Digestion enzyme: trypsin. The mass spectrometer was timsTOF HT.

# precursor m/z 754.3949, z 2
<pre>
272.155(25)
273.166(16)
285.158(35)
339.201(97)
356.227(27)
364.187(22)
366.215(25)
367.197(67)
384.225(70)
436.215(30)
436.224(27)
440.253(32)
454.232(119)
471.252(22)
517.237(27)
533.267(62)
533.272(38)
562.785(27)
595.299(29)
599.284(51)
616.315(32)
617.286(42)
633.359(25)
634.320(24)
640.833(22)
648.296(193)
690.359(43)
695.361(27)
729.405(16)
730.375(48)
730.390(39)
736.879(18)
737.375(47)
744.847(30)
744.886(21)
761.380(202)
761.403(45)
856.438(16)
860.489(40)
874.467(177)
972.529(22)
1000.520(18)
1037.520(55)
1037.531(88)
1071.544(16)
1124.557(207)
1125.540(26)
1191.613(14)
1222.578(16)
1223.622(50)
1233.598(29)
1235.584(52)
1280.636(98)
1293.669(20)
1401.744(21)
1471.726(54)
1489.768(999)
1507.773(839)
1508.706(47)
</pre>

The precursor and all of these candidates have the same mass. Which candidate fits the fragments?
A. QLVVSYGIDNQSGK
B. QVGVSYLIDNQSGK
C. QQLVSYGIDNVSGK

B fits best.

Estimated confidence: confident
Explained peaks: [(285.16, "b3"), (356.23, "a4"), (364.19, "int(SYL)"), (366.22, "b4-H2O"), (367.20, "b4-NH3"), (384.23, "b4"), (454.23, "b5-NH3"), (471.25, "b5"), (533.27, "y5"), (562.79, "y10++"), (616.32, "b6-H2O"), (617.29, "b6-NH3"), (634.32, "b6"), (640.83, "y12++"), (648.30, "y6"), (690.36, "y13++"), (729.41, "b7-H2O"), (730.38, "b7-NH3"), (761.38, "y7"), (856.44, "y8-H2O"), (860.49, "b8"), (874.47, "y8"), (1037.53, "y9"), (1071.54, "b10-H2O"), (1124.56, "y10"), (1223.62, "y11"), (1280.64, "y12"), (1507.77, "prec")]